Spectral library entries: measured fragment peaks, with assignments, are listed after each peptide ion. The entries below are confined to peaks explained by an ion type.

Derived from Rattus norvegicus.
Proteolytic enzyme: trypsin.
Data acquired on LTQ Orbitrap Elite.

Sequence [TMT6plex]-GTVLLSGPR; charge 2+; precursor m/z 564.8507
112.0867|10 = immonium R-NH3
155.0813|5 = int GP
158.0921|13 = y1-NH3+
175.1188|31 = y1+
230.1699|72 = tag ion
255.1450|72 = y2-NH3+
259.1967|5 = a1+
272.1713|10 = y2+
287.1916|14 = b1+
312.1662|46 = y3-NH3+
314.2072|4 = int TVL
329.1937|12 = y3+
360.2437|8 = a2+
388.2390|24 = b2+
399.1983|23 = y4-NH3+
416.2255|10 = y4+
459.3132|14 = a3+
487.3076|64 = b3+
512.2828|6 = y5-NH3+
529.3096|12 = y5+
555.8450|20 = parent-H2O++
572.3967|13 = a4+
600.3914|100 = b4+
642.3923|17 = y6+
685.4789|10 = a5+
713.4755|47 = b5+
741.4616|13 = y7+
772.5086|5 = a6+
782.4952|5 = b6-H2O+
800.5074|29 = b6+
839.5182|13 = b7-H2O+
842.5099|11 = y8+
857.5283|27 = b7+
Confidence: 0.99

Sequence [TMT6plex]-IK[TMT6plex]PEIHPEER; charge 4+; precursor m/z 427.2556
110.0711|93 = immonium H
158.0924|5 = y1-NH3+
175.1188|23 = y1+
199.1075|6 = int PE-CO
227.1026|7 = int PE
230.1701|15 = tag ion
251.1501|3 = int IH
265.6320|26 = y4++
304.1615|23 = y2+
334.1615|4 = y5++
343.2544|4 = b1+
350.7597|15 = b2++
356.1446|3 = int PEE
415.1948|3 = y3-H2O+
433.2040|24 = y3+
463.8071|100 = b4++
513.2295|7 = y4-NH3+
520.3492|25 = b5++
530.2567|63 = y4+
588.8798|4 = b6++
667.3150|5 = y5+
926.6036|5 = b4+
Confidence: 0.99

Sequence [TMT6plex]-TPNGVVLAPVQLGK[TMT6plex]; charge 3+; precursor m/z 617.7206
101.0708|17 = immonium Q
169.0977|8 = int AP
169.1337|42 = int PV-CO
197.1283|20 = int PV
230.1702|100 = tag ion
325.1866|21 = int PVQ
331.2177|18 = b1+
376.2758|75 = y1+
400.2766|8 = a2+
433.2972|89 = y2+
435.7866|14 = y6++
546.3815|42 = y3+
599.3348|62 = b4+
670.4053|18 = a5+
674.4396|47 = y4+
698.4037|85 = b5+
797.4721|87 = b6+
870.5610|50 = y6+
910.5547|24 = b7+
981.5886|24 = b8+
Confidence: 0.99